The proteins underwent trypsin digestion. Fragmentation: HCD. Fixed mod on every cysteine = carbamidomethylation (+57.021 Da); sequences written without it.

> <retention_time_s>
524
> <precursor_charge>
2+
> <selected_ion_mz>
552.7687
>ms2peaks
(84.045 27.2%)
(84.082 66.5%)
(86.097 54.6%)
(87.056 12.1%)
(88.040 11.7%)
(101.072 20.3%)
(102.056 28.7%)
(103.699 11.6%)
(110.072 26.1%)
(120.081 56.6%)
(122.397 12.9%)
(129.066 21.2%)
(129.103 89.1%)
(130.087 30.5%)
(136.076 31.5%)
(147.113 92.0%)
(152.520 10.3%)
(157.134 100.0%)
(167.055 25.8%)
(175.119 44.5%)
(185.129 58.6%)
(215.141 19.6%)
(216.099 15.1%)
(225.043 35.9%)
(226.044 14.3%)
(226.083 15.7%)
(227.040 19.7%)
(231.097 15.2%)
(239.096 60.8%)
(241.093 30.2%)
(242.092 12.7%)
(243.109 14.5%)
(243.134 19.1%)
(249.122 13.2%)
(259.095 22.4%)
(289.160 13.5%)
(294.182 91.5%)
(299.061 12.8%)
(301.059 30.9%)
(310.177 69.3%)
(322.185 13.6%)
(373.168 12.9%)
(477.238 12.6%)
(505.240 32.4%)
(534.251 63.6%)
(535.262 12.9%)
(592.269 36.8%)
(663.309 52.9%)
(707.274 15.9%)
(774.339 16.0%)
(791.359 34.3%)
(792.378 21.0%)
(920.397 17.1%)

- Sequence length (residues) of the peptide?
  Length: 10 residues.

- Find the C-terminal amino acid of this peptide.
  Arginine, written R.

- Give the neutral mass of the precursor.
  The calculation (m/z − 1.00728) × 2 returns 1103.523 Da.

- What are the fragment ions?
  157.134 a2, 185.129 b2, 86.097 imm(L/I), 663.309 y6, 175.119 y1, 592.269 y5, 791.359 y7, 505.240 y4, 102.056 imm(E), 84.045 imm(E-H2O), 101.072 imm(Q), 920.397 y8, 774.339 y7-NH3, 289.160 y2, 87.056 imm(N)

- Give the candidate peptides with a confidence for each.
  * ALEQASSENR - near certain, 99%

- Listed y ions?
  y1, y2, y4, y5, y6, y7 and y8.

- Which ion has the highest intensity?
  The peak at m/z 157.134 belongs to a2, i.e. the first 2 residues (AL), charge 1+, minus CO.

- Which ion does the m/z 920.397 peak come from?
  That's y8 at m/z 920.397, in other words the last 8 residues (EQASSENR), charge 1+.

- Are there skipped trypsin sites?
  No, none.